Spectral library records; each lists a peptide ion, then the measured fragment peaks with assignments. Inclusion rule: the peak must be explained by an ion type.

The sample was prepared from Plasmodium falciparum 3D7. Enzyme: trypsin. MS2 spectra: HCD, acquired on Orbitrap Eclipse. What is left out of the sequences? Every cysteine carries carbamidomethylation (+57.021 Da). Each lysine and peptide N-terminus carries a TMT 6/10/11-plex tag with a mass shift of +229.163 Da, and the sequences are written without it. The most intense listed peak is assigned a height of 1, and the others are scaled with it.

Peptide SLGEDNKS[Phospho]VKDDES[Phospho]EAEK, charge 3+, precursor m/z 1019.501
230.170 ... 1.00 (whole tag)
289.207 ... 0.05 (a1)
317.202 ... 0.13 (b1)
359.249 ... 0.01 (y1-NH3)
376.276 ... 0.19 (y1)
402.291 ... 0.04 (a2)
412.276 ... 0.01 (b2-H2O)
430.286 ... 0.05 (b2)
487.308 ... 0.05 (b3)
505.318 ... 0.05 (y2)
576.355 ... 0.07 (y3)
588.355 ... 0.03 (a4)
601.844 ... 0.01 (b7 2+)
616.350 ... 0.04 (b4)
636.352 ... 0.01 (b8-H3PO4 2+)
687.386 ... 0.03 (y4-H2O)
705.397 ... 0.03 (y4)
713.368 ... 0.02 (b5-H2O)
731.377 ... 0.13 (b5)
774.419 ... 0.03 (y5-H3PO4)
845.419 ... 0.02 (b6)
864.517 ... 0.01 (b10-H3PO4 2+)
903.461 ... 0.08 (y6-H3PO4)
922.029 ... 0.03 (b11-H3PO4 2+)
979.541 ... 0.04 (b12-H3PO4 2+)
1133.515 ... 0.03 (y8-H3PO4)
1174.680 ... 0.02 (a7)
1202.675 ... 0.02 (b7)
1271.690 ... 0.02 (b8-H3PO4)
Certainty: 0.99

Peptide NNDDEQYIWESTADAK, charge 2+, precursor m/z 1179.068
136.076 ... 0.07 (Imm-Y)
159.092 ... 0.08 (Imm-W)
230.077 ... 0.02 (int(ND))
230.170 ... 1.00 (whole tag)
240.098 ... 0.02 (int(EQ-H2O))
245.077 ... 0.03 (int(DE))
258.109 ... 0.02 (int(EQ))
264.134 ... 0.01 (int(QY-CO))
292.130 ... 0.02 (int(QY))
300.171 ... 0.01 (int(IW))
316.129 ... 0.03 (int(WE))
316.218 ... 0.07 (a1)
344.213 ... 0.16 (b1)
355.125 ... 0.02 (int(DEQ-H2O))
359.250 ... 0.02 (y1-NH3)
373.135 ... 0.02 (int(DEQ))
376.276 ... 0.31 (y1)
403.161 ... 0.02 (int(WES))
430.262 ... 0.06 (a2)
447.313 ... 0.46 (y2)
458.256 ... 0.08 (b2)
556.257 ... 0.03 (b3-NH3)
562.341 ... 0.06 (y3)
573.283 ... 0.22 (b3)
591.292 ... 0.01 (int(QYIW))
616.326 ... 0.04 (y9-H2O 2+)
633.378 ... 0.04 (y4)
671.285 ... 0.04 (b4-NH3)
688.310 ... 0.38 (b4)
734.425 ... 0.03 (y5)
789.358 ... 0.05 (a5)
800.332 ... 0.02 (b5-NH3)
817.353 ... 0.18 (b5)
821.456 ... 0.05 (y6)
917.416 ... 0.08 (a6)
918.420 ... 0.10 (a6 M+1)
928.385 ... 0.03 (b6-NH3)
929.391 ... 0.04 (b6-NH3 M+1)
945.411 ... 0.23 (b6)
950.498 ... 0.02 (y7)
1080.478 ... 0.09 (a7)
1081.482 ... 0.11 (a7 M+1)
1091.455 ... 0.03 (b7-NH3)
1108.474 ... 0.09 (b7)
1136.580 ... 0.03 (y8)
1137.581 ... 0.04 (y8 M+1)
1221.561 ... 0.04 (b8)
Certainty: 0.99

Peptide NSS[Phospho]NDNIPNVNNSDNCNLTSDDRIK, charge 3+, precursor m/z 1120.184
230.170 ... 1.00 (whole tag)
311.171 ... 0.07 (int(PNV))
316.218 ... 0.09 (a1)
323.234 ... 0.07 (y3 2+)
344.213 ... 0.28 (b1)
376.276 ... 0.32 (y1)
380.748 ... 0.06 (y4 2+)
403.250 ... 0.07 (a2)
413.235 ... 0.03 (b2-H2O)
425.214 ... 0.02 (int(PNVN))
431.245 ... 0.10 (b2)
489.360 ... 0.11 (y2)
500.267 ... 0.07 (b3-H3PO4)
614.310 ... 0.03 (b4-H3PO4)
628.435 ... 0.08 (y3-NH3)
645.461 ... 0.16 (y3)
729.337 ... 0.13 (b5-H3PO4)
743.463 ... 0.04 (y4-NH3)
760.488 ... 0.16 (y4)
827.313 ... 0.02 (b5)
843.379 ... 0.21 (b6-H3PO4)
875.517 ... 0.02 (y5)
941.356 ... 0.07 (b6)
945.520 ... 0.03 (y6-NH3)
956.464 ... 0.06 (b7-H3PO4)
962.544 ... 0.02 (y6)
1026.447 ... 0.03 (a7)
1046.570 ... 0.03 (y7-NH3)
1054.441 ... 0.02 (b7)
1063.595 ... 0.06 (y7)
1176.678 ... 0.03 (y8)
1290.718 ... 0.03 (y9)
Certainty: 0.90

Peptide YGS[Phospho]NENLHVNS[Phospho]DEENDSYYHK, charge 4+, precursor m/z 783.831
110.071 ... 0.89 (Imm-H)
136.076 ... 0.65 (Imm-Y)
209.140 ... 0.09 (int(HV-CO))
230.077 ... 0.04 (int(ND))
230.170 ... 0.78 (whole tag)
237.135 ... 0.08 (int(HV))
251.150 ... 0.04 (int(LH))
257.171 ... 0.43 (y2 2+)
273.135 ... 0.03 (int(YH-CO))
301.130 ... 0.07 (int(YH))
338.703 ... 0.09 (y3 2+)
365.239 ... 0.05 (a1)
376.276 ... 1.00 (y1)
393.234 ... 0.13 (b1)
450.255 ... 0.07 (b2)
463.751 ... 0.04 (y5 2+)
495.324 ... 0.03 (y2-H2O)
513.335 ... 0.84 (y2)
519.277 ... 0.12 (b3-H3PO4)
563.778 ... 0.09 (b8-H3PO4 2+)
564.279 ... 0.09 (b8-H3PO4 2+ M+1)
612.766 ... 0.04 (b8 2+)
613.312 ... 0.04 (b9-H3PO4 2+)
633.320 ... 0.12 (b4-H3PO4)
670.334 ... 0.04 (b10-H3PO4 2+)
670.834 ... 0.05 (b10-H3PO4 2+ M+1)
676.398 ... 0.33 (y3)
762.361 ... 0.17 (b5-H3PO4)
811.346 ... 0.03 (b12-H3PO4 2+)
811.848 ... 0.05 (b12-H3PO4 2+ M+1)
839.461 ... 0.09 (y4)
860.338 ... 0.04 (b5)
876.405 ... 0.32 (b6-H3PO4)
926.493 ... 0.09 (y5)
974.382 ... 0.12 (b6)
989.489 ... 0.29 (b7-H3PO4)
1041.521 ... 0.03 (y6)
1042.523 ... 0.03 (y6 M+1)
1059.469 ... 0.05 (a7)
1087.466 ... 0.09 (b7)
1126.547 ... 0.07 (b8-H3PO4)
1127.550 ... 0.07 (b8-H3PO4 M+1)
1155.563 ... 0.03 (y7)
1156.565 ... 0.03 (y7 M+1)
Certainty: 0.99